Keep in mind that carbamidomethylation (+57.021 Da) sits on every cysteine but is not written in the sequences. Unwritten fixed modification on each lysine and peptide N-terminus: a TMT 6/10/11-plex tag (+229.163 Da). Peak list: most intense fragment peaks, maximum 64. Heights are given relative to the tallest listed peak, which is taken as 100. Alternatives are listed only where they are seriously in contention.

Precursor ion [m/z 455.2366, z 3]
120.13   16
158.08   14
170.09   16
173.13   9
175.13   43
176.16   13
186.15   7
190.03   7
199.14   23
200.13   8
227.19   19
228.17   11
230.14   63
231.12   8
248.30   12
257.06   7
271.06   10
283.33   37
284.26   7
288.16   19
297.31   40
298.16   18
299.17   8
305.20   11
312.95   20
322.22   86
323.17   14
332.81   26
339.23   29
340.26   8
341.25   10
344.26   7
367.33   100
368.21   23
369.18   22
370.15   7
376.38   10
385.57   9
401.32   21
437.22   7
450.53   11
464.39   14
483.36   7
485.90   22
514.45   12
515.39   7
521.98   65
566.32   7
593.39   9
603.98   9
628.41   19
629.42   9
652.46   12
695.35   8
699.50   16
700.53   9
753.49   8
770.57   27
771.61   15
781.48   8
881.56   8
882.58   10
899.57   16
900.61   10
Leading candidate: RPWEEDFR
Chance of being right: 0.99
Close rivals: none found
Mods: only the fixed ones; Calculated monoisotopic mass: 1362.6883 Da; Precursor error: -0.3 ppm; Intensity explained: 29%; Protein's organism: Homo sapiens; Precursor neutral mass: 1362.688 Da; Stretches of unproven order: R1-P2
Peak labels: 175.13 = y1; 322.22 = y2; 437.22 = y3; 566.32 = y4; 283.33 = y4++; 695.35 = y5; 881.56 = y6; 483.36 = b2; 464.39 = b5++; 521.98 = b6++; 158.08 = y1-NH3; 305.20 = y2-NH3; 652.46 = b3-NH3; 120.13 = immonium F

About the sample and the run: Biological source: Homo sapiens. Cleaved with trypsin. Acquired on Orbitrap Fusion with HCD. Expect fragment mass errors of up to 0.5 m/z.